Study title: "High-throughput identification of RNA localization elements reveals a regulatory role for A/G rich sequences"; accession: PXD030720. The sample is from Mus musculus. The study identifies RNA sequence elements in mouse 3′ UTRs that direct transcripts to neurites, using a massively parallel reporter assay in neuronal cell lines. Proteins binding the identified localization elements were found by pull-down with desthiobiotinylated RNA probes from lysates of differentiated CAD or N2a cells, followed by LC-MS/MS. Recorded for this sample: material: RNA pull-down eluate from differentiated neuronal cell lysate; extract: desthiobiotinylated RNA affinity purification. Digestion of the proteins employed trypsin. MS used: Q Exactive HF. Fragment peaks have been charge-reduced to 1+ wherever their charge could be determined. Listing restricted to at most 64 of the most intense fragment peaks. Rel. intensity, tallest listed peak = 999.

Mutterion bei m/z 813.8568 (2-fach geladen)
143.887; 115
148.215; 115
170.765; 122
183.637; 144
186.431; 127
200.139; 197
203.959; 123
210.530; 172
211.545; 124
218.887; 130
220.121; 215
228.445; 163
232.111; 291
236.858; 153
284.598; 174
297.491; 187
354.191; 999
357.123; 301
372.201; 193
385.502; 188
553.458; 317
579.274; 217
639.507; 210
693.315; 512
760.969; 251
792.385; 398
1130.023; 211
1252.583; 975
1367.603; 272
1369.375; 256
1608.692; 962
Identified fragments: 1252.583 (y11), 693.315 (y6), 792.385 (y7), 357.123 (b3-H2O), 232.111 (a2), 1367.603 (y12), 579.274 (y5)
Candidate: QMDPTDFVNSSETR, probable, 90%
PTMs: none | Formula: C66H103N19O27S | Precursor mass error: -0.1 ppm | Bond coverage: 5 of 13 | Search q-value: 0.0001 | Protein: CLIP-associating protein 1 (Clasp1, Q80TV8) | Location: 1005-1018 | Observed mass: 1625.699 Da